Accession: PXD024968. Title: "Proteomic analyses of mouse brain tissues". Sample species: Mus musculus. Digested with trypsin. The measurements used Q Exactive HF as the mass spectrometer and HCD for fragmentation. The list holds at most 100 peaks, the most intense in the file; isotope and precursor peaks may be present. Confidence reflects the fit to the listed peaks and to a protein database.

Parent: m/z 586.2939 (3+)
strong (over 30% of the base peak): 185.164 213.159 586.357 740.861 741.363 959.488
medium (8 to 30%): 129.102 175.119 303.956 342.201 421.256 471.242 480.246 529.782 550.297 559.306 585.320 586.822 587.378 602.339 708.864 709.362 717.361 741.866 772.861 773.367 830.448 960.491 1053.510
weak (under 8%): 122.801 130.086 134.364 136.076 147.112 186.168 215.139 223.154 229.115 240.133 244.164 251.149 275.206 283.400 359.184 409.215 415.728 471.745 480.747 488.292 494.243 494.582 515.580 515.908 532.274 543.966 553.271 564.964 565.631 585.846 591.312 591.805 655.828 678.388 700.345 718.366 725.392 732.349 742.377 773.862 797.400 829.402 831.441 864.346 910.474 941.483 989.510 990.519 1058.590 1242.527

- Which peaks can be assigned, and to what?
  175.119 → y1
185.164 → a2
186.168 → a2 isotope
213.159 → b2
421.256 → y3
515.580 → y13+++
550.297 → y4
553.271 → y14+++
559.306 → y10-CH4SO++
564.964 → p-CH4SO+++
591.312 → y10++
655.828 → y11++
678.388 → y5
740.861 → y13-CH4SO++
741.363 → y13-CH4SO++ isotope
741.866 → y13-CH4SO++ 2nd isotope
772.861 → y13++
773.367 → y13++ isotope
797.400 → y14-CH4SO++
829.402 → y14++
989.510 → y9-CH4SO
990.519 → y9-CH4SO isotope
1053.510 → y9

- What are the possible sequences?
  VISM[Oxidation]EKGGNM[Oxidation]KEVFR (confident)
Further peaks fit a co-eluting peptide: LVEIDNGKQR/2 at m/z 586.32, with b3 342.201, y4 488.292, y5 602.339, y6 717.361, y7 830.448, y8 959.488